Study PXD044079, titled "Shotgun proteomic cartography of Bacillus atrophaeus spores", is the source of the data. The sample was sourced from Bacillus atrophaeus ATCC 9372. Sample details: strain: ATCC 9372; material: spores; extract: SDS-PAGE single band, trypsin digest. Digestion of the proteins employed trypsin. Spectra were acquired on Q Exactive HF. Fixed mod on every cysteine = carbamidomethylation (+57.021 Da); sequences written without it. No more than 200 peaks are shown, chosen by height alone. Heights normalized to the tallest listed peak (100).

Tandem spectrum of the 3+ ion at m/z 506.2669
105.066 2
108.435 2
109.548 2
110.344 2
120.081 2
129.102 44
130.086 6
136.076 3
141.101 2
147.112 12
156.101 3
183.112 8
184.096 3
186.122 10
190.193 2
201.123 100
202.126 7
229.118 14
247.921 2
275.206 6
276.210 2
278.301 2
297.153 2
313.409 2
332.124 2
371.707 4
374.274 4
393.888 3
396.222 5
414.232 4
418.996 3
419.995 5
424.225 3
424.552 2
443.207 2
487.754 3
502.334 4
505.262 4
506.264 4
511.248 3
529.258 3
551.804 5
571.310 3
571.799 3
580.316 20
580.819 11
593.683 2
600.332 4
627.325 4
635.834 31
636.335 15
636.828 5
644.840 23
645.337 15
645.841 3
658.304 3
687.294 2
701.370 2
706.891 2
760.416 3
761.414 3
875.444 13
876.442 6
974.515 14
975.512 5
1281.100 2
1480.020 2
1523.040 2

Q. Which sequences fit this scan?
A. DLEGKVDEEQVKK
Certainty: 0.99
Other possibilities: none in contention

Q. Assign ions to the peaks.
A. 147.112 = y1 | 275.206 = y2 | 374.274 = y3 | 502.334 = y4 | 760.416 = y6 | 875.444 = y7 | 974.515 = y8 | 487.754 = y8(2+) | 551.804 = y9(2+) | 580.316 = y10(2+) | 644.840 = y11(2+) | 701.370 = y12(2+) | 229.118 = b2 | 129.102 = y1-H2O | 130.086 = y1-NH3 | 371.707 = y6-H2O(2+) | 571.310 = y10-H2O(2+) | 571.799 = y10-NH3(2+) | 635.834 = y11-H2O(2+) | 201.123 = a2 | 506.264 = p(3+) | 186.122 = int(GK) | 414.232 = int(EGKV) | 202.126 = a2 M+1 | 276.210 = y2 M+1 | 580.819 = y10(2+) M+1 | 636.335 = y11-H2O(2+) M+1 | 645.337 = y11(2+) M+1 | 645.841 = y11(2+) M+2 | 761.414 = y6 M+1 | 876.442 = y7 M+1 | 975.512 = y8 M+1

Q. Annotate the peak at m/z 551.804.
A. Identity of m/z 551.804: y9(2+) - the last 9 residues (KVDEEQVKK), charge 2+.